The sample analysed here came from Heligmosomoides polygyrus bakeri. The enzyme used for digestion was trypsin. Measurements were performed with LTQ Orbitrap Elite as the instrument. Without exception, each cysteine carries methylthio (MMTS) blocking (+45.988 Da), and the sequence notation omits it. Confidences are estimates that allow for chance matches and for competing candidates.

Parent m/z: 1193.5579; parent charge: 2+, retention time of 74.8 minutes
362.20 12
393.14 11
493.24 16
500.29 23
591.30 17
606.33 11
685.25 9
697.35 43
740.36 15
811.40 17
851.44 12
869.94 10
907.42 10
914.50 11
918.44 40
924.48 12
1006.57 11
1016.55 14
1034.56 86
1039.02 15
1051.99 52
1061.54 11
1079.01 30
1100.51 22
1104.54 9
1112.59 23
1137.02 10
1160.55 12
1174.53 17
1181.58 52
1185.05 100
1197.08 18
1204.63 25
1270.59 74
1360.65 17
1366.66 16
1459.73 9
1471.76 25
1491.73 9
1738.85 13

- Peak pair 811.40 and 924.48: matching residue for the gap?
  The gap equals 113.08 and corresponds to leucine or isoleucine (L/I), which has a residue mass of 113.08.

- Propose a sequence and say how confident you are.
  - NDYYEIEVNGQHLAHYQHR (good)

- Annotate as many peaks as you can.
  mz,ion
740.36,y5
811.40,y6 +A
924.48,y7 +L
1061.54,y8 +H
1459.73,y12
851.44,y14^2+ +IE
1079.01,y17^2+ +YYE
393.14,b3 +NDY
685.25,b5 +YE
1185.05,precursor-NH3^2+

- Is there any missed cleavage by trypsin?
  None were missed.